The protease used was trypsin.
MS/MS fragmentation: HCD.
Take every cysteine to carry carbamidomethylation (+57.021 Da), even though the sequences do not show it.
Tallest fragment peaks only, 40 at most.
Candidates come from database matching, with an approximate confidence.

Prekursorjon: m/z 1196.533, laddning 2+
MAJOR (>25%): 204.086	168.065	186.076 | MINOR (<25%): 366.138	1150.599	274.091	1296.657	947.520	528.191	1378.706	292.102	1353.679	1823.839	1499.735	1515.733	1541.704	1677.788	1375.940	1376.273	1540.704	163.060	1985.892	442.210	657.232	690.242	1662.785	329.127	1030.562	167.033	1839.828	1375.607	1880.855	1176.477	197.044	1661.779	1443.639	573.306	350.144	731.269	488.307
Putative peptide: NMTLLVEK plus an N-glycan near 1445 Da; its composition is open
Certainty: good, 90%
Alternatives: none in contention
Peak identities:
ox HexNAc 204.086
ox HexNAc-2H2O 168.065
ox HexNAc-H2O 186.076
ox HexHexNAc 366.138
Y1 1150.599
Y1+Fuc 1296.657
Y0 947.520
ox Hex2HexNAc 528.191
Y2 1353.679
Y2+Fuc 1499.735
Y3 1515.733
Y4 1677.788
b4-H2O 442.210
b3-H2O 329.127
Y5 1839.828
b5 573.306
y4 488.307